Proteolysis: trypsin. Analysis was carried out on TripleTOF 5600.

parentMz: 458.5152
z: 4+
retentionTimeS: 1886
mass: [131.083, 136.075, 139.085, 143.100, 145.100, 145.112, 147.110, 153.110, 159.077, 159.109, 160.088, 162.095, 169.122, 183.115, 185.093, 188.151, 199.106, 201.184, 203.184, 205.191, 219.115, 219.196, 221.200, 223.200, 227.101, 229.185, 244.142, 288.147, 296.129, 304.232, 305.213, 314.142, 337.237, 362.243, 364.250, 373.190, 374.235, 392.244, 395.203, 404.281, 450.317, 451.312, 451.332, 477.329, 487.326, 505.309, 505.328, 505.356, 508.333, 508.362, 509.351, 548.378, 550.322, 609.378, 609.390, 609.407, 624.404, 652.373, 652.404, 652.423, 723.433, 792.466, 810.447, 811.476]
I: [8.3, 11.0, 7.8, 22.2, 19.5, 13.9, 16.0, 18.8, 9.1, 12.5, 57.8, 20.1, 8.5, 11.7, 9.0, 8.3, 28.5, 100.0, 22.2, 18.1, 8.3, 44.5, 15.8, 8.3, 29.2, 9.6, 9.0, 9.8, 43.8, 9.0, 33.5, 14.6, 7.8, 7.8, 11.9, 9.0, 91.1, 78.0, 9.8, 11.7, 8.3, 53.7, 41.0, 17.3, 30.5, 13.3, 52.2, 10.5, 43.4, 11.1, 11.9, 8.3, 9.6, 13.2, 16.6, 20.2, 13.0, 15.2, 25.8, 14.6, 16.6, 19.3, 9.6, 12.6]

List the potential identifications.
1. (itraq8)-SIFASPESVTGK(itraq8) | high

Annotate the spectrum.
y1+ +K(itraq8) at 451.312, y2+ +G at 508.333, y3+ +T at 609.390, b1+ +(itraq8)-S at 392.244, b2+ +I at 505.328, b3+ +F at 652.404, b4+ +A at 723.433, b2-H2O+ at 487.326, b5-H2O+ at 792.466, a1+ at 364.250, a2+ at 477.329, a3+ at 624.404, cleaved tag at 305.213

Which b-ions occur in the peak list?
b1, b2, b3 and b4.

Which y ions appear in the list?
y1, y2 and y3.

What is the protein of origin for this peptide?
Survival of motor neuron-related-splicing factor 30 (Smndc1, Q8BGT7), residues 197 to 208.